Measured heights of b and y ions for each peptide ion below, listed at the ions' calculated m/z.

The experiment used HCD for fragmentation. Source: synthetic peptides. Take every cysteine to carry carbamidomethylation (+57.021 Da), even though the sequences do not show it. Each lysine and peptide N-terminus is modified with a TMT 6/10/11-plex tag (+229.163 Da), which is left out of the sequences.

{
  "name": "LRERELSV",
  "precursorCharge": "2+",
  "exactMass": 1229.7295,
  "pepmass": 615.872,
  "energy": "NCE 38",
  "Mz": [732.3887,628.3979,603.3461,557.3325,513.8165,499.3554,457.2745,392.7532,343.2543,205.1183,118.0863],
  "RelativeIntensity": [0.27,0.37,0.48,1.00,0.47,0.26,0.89,0.84,0.47,0.55,0.16],
  "annotation": ["y6","b3","y5","b7 2+","b6 2+","b2","b5 2+","b4 2+","b1","y2","y1"]
}

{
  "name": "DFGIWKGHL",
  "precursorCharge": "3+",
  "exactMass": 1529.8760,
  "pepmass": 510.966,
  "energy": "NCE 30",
  "Mz": [869.5195,848.4504,700.3979,683.4402,662.3711,631.8685,603.3578,593.8503,549.2870,520.3162,492.2656,491.8054,435.2634,345.1971,342.2237,326.1823,269.1608,132.1019],
  "RelativeIntensity": [0.03,0.02,0.07,0.07,0.25,1.00,0.69,0.04,0.22,0.01,0.02,0.02,0.25,0.10,0.07,0.18,0.21,0.02],
  "annotation": ["y5","b5","b8 2+","y4","b4","b7 2+","b6 2+","y8 2+","b3","y7 2+","b2","y6 2+","y5 2+","b1","y4 2+","y3","y2","y1"]
}

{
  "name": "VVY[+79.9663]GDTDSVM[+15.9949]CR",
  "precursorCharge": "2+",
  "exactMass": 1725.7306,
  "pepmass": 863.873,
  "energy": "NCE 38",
  "Mz": [1552.6262,1398.5066,1299.4381,1245.5602,1146.4917,1059.4597,1056.4084,944.4328,884.3600,843.3851,728.3582,671.3367,668.2855,482.1850,428.3070,335.1496,329.2386,175.1190],
  "RelativeIntensity": [0.02,0.03,0.03,0.03,0.08,0.38,0.04,0.02,0.09,0.41,0.06,0.16,0.22,0.02,0.50,0.18,1.00,0.31],
  "annotation": ["b11","y11","y10","b9","b8","b7","y9","b6","y7","b5","b4","b3","y5","y3","b2","y2","b1","y1"]
}